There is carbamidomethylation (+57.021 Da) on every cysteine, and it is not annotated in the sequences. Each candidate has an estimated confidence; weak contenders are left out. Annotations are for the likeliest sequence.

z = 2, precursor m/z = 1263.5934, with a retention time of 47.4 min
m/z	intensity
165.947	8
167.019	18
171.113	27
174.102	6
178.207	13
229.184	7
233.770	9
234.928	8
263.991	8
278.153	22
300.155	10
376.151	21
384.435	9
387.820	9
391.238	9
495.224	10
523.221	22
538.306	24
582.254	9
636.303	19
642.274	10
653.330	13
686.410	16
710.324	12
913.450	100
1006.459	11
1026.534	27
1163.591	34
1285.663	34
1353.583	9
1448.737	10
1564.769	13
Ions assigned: {"b2": 171.113, "y2": 278.153, "b3": 300.155, "internal PYD": 376.151, "y3": 391.238, "internal PYDF": 523.221, "y4": 538.306, "y5-NH3": 636.303, "b7-H2O": 642.274, "y5": 653.330, "y7": 913.450, "y8": 1026.534, "y9": 1163.591, "y11": 1448.737}
Leading candidate: AVESTDGMTADWVHLPYDFLMK
Probability correct: 90%
Lower-ranked matches: n/a
Elemental formula: C114H168N26O35S2 | Monoisotopic mass: 2525.1607 Da | Intensity explained: 62% | Protein: GMP synthase [glutamine-hydrolyzing] (guaA, A5FHB4) | Residues: 458-479 | Organism: Flavobacterium johnsoniae | Observed mass: 2525.172 Da | Order taken from the database: A1-V2, S4-D11, W12-V13, P16-Y17, M21-K22

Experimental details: The sample was obtained from Flavobacterium johnsoniae UW101. Sample conditions: strain: UW101; extract: SDS-PAGE gel bands, trypsin digest. Cleavage enzyme: trypsin. The instrument was Orbitrap Fusion Lumos.